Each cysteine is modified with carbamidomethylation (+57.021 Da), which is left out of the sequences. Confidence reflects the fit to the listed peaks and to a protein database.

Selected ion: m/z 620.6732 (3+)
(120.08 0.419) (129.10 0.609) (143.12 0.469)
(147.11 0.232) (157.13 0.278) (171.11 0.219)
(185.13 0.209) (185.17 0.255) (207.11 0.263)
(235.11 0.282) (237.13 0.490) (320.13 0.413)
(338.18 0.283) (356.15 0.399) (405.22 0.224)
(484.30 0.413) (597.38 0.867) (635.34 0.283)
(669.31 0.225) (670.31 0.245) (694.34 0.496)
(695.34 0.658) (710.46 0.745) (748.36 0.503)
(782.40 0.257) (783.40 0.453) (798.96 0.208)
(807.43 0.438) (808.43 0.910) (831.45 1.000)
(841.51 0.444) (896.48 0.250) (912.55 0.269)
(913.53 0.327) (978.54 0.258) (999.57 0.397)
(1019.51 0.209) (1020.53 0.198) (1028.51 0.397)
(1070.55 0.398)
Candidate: TYKPEEISAMILSHLK, 0.90
Mods: none
Chemical formula: C84H138N20O25S
Precursor mass error: +6.2 ppm
Matched intensity: 35%
Cleavages seen: 8 of 15
Observed mass: 1858.998 Da
Stretches of unproven order: T1-E6, S13-L15
Assigned peaks: 147.11 -> y1 +K, 484.30 -> y4 +SHL, 597.38 -> y5 +L, 710.46 -> y6 +I, 841.51 -> y7 +M, 912.55 -> y8 +A, 999.57 -> y9 +S, 748.36 -> b6, 1019.51 -> b9 +ISA, 129.10 -> y1-H2O, 237.13 -> a2, 356.15 -> int(PEE)

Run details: Proteolysis was carried out with trypsin. These are HCD spectra acquired on Orbitrap Fusion Lumos.